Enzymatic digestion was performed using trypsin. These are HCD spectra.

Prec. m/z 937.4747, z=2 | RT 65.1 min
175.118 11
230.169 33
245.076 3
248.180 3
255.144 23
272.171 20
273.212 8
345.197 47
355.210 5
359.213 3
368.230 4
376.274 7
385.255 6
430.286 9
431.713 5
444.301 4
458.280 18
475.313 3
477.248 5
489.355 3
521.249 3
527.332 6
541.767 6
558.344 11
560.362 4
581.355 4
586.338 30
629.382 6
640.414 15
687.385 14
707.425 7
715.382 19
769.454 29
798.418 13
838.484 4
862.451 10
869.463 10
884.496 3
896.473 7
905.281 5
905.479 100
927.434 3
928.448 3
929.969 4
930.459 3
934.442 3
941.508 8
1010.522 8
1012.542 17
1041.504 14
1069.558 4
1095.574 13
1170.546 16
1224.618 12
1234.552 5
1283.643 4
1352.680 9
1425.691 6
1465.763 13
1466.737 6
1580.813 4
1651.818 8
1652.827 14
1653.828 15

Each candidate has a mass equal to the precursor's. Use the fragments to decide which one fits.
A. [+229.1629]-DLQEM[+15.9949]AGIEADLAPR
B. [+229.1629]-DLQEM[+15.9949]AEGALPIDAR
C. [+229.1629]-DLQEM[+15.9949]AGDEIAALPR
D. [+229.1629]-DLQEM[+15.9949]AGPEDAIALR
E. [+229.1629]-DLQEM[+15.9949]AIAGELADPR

Selected: C, [+229.1629]-DLQEM[+15.9949]AGDEIAALPR. Compare the matched b and y ions: 9 for A, 7 for B, 13 for C, 8 for D and 8 for E.

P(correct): 99%
Peak labels:
m/z 175.118: y1
m/z 272.171: y2
m/z 385.255: y3
m/z 527.332: y5
m/z 640.414: y6
m/z 769.454: y7
m/z 941.508: y9
m/z 1012.542: y10
m/z 345.197: b1
m/z 458.280: b2
m/z 586.338: b3
m/z 715.382: b4
m/z 1234.552: b9
m/z 255.144: y2-NH3
m/z 368.230: y3-NH3
m/z 1095.574: y11-CH4SO
m/z 1224.618: y12-CH4SO
m/z 1352.680: y13-CH4SO
m/z 1465.763: y14-CH4SO
m/z 798.418: b5-CH4SO
m/z 1041.504: b8-CH4SO
m/z 1170.546: b9-CH4SO
m/z 430.286: a2
m/z 558.344: a3
m/z 687.385: a4
m/z 905.479: prec-CH4SO++
m/z 230.169: tag ion